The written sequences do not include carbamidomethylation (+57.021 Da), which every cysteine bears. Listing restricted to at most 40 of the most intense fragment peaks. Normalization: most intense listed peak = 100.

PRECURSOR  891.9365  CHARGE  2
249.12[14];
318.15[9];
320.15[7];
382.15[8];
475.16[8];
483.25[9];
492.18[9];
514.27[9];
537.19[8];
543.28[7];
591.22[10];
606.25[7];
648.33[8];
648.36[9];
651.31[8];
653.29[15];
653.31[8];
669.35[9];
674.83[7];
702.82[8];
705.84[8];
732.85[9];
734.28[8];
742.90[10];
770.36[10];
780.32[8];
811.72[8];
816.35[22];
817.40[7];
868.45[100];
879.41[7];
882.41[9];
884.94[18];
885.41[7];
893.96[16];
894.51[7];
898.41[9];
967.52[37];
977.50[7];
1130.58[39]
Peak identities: {"543.28": "y5+", "868.45": "y8+", "967.52": "y9+", "1130.58": "y10+", "674.83": "y11++", "249.12": "b2+", "653.29": "b5+", "816.35": "b6+", "318.15": "b3-H2O+"}
Sequences that fit:
1. TFSVW[Dioxidation]YVPEVTGTHK, 40%

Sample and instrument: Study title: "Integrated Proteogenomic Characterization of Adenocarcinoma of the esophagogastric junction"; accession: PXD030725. Species of origin: Homo sapiens. Sample details: material: esophagogastric junction tissue. Protease used: trypsin. The instrument used was autoflex.